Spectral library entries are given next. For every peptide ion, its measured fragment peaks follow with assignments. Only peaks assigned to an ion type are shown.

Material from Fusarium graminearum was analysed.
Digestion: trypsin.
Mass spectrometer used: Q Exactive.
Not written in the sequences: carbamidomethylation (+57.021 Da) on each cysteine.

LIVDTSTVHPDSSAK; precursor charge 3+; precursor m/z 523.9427
mz 110.072 abund 0.185 imm. H;
mz 129.103 abund 0.186 y1-H2O;
mz 130.087 abund 0.123 y1-NH3;
mz 147.113 abund 0.226 y1;
mz 187.108 abund 0.107 internal-VD-CO;
mz 189.087 abund 0.077 internal-TS;
mz 199.181 abund 1.000 a2;
mz 201.124 abund 0.295 y2-NH3;
mz 215.103 abund 0.137 internal-VD;
mz 217.083 abund 0.062 internal-DT;
mz 218.150 abund 0.071 y2;
mz 227.176 abund 0.265 b2;
mz 316.150 abund 0.085 internal-VDT;
mz 387.154 abund 0.120 internal-PDSS;
mz 392.215 abund 0.165 y4;
mz 507.243 abund 0.082 y5;
mz 514.755 abund 0.078 y10^2+;
mz 565.277 abund 0.120 y11^2+;
mz 604.294 abund 0.820 y6;
mz 622.790 abund 0.183 y12^2+;
mz 672.331 abund 0.126 y13^2+;
mz 712.364 abund 0.057 b14^2+;
mz 723.345 abund 0.125 y7-H2O;
mz 730.397 abund 0.102 b7;
mz 741.354 abund 0.538 y7;
mz 840.424 abund 0.144 y8;
mz 941.470 abund 0.133 y9;
mz 1028.504 abund 0.158 y10;
mz 1129.560 abund 0.077 y11;
mz 1244.578 abund 0.077 y12
Estimated confidence: near certain, 99%

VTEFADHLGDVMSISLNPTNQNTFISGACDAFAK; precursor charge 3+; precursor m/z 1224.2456
mz 313.151 abund 0.113 internal-NPT;
mz 315.166 abund 0.079 internal-SLN;
mz 365.218 abund 0.145 y3;
mz 436.255 abund 0.163 y4;
mz 441.211 abund 0.109 internal-PTNQ;
mz 555.251 abund 0.111 internal-PTNQN;
mz 693.302 abund 0.095 y6-H2O;
mz 711.314 abund 0.109 y6;
mz 782.356 abund 0.118 y7;
mz 800.360 abund 0.178 b7;
mz 839.378 abund 0.304 y8;
mz 912.915 abund 0.135 y17-NH3^2+;
mz 913.440 abund 0.316 b8;
mz 921.429 abund 0.245 y17^2+;
mz 926.404 abund 1.000 y9;
mz 1039.489 abund 0.540 y10;
mz 1085.488 abund 0.330 b10;
mz 1169.511 abund 0.094 y11-NH3;
mz 1184.549 abund 0.471 b11;
mz 1186.565 abund 0.411 y11;
mz 1287.598 abund 0.330 y12;
mz 1315.609 abund 0.451 b12;
mz 1384.607 abund 0.370 b13-H2O;
mz 1401.665 abund 0.293 y13;
mz 1402.650 abund 0.341 b13;
mz 1497.696 abund 0.195 b14-H2O;
mz 1515.721 abund 0.220 b14;
mz 1529.728 abund 0.090 y14;
mz 1602.734 abund 0.114 b15;
mz 1644.746 abund 0.133 b31-H2O^2+;
mz 1812.849 abund 0.131 b17-NH3;
mz 1824.851 abund 0.120 y17-NH3;
mz 1829.860 abund 0.521 b17;
mz 1841.852 abund 0.371 y17
Estimated confidence: near certain, 99%